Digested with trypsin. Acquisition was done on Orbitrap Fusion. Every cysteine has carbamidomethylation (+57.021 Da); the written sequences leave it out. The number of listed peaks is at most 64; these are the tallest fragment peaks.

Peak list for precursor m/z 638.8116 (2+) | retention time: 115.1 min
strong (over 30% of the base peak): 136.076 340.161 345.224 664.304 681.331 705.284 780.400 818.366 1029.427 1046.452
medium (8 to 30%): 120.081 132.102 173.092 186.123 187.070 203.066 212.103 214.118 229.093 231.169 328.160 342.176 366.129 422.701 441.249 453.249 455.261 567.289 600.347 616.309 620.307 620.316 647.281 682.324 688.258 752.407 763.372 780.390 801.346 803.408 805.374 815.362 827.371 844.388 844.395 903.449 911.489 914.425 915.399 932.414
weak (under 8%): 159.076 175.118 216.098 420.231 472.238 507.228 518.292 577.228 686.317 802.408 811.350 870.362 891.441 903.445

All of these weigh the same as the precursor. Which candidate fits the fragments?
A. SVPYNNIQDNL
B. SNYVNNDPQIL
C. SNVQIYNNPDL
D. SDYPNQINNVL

The answer is D, SDYPNQINNVL. For the b and y ions, the match counts are 1 for A, 1 for B, 1 for C and 10 for D.

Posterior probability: 0.99
Interpreted peaks:
mz,ion
132.10,y1
231.17,y2
911.49,y8
203.07,b2
366.13,b3
577.23,b5
705.28,b6
818.37,b7
932.41,b8
1046.45,b9
688.26,b6-NH3
801.35,b7-NH3
1029.43,b9-NH3
328.16,int. NNV
340.16,int. PNQ
342.18,int. INN
567.29,int. PNQIN
681.33,int. PNQINN
136.08,Imm-Y